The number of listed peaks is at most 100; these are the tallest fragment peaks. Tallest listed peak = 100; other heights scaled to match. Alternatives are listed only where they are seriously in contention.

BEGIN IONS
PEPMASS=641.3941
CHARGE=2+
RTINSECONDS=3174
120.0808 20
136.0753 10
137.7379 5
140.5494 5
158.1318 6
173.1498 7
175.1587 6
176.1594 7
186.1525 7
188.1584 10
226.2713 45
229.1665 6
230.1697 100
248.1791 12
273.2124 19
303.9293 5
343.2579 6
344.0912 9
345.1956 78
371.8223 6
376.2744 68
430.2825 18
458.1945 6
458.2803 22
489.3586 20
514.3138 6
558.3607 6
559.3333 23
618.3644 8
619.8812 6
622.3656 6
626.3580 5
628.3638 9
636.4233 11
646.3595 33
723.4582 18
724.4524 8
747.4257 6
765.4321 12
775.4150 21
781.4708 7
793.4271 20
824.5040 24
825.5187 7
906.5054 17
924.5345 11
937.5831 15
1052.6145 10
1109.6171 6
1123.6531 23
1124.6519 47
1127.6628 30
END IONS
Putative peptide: (tmt)-DITSFLK(tmt) (near certain)
Mods: a TMT 6/10/11-plex tag on the N-terminus and a TMT 6/10/11-plex tag on K7
Precursor error: -0.7 ppm
Matched intensity: 56%
Backbone bonds with an ion: 6 of 6
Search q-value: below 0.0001
Protein: Cytochrome P450 2U1 (CYP2U1, Q7Z449)
Protein positions: 293-299
Species: Homo sapiens
Annotated peaks: 120.0808: immonium F; 230.1697: tag ion; 345.1956: b1; 376.2744: y1; 430.2825: a2; 458.2803: b2; 489.3586: y2; 618.3644: a4; 636.4233: y3; 646.3595: b4; 723.4582: y4; 765.4321: a5; 775.4150: b5-18; 793.4271: b5; 824.5040: y5; 906.5054: b6; 937.5831: y6

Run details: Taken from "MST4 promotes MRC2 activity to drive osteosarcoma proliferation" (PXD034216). The sample material stems from Homo sapiens. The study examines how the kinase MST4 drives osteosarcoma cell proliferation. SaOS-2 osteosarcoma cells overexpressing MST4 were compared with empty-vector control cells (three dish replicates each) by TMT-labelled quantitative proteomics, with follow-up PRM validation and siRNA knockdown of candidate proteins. The sample: strain: SaOS-2; material: osteosarcoma cells; tmt mix: MST4 overexpression and empty vector control, three replicates each. Protease: trypsin. For these measurements the instrument was Orbitrap Fusion and fragmentation was done by HCD.